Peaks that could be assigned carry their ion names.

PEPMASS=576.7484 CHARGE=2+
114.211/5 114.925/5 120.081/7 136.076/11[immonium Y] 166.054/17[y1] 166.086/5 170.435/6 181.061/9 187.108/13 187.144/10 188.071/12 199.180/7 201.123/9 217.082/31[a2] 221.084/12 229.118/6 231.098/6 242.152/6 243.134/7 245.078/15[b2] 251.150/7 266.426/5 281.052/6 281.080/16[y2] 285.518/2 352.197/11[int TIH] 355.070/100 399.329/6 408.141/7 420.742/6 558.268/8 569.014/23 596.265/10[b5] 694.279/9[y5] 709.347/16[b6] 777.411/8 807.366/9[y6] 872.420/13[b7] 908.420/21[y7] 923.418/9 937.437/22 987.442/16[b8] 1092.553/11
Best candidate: DETIHIYDM[Oxidation]
Reliability: near certain
Modifications: oxidation on M9 | Molecular formula: C49H73N11O19S | Mass error: +1.5 ppm | Intensity explained: 36% | Cleavages seen: 7 of 8 | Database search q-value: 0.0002 | Protein's organism: Homo sapiens | Observed mass: 1151.482 Da | Order taken from the database: D1-E2

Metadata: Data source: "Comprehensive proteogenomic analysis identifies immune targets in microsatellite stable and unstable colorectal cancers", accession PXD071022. Taxonomy: Homo sapiens. Sample conditions: material: primary tumor tissue (large intestine); clinical group: colorectal adenocarcinoma; extract: HLA class I peptides (W6/32 immunoprecipitation). No protease step here; the peptides were measured undigested. MS used: Orbitrap Ascend.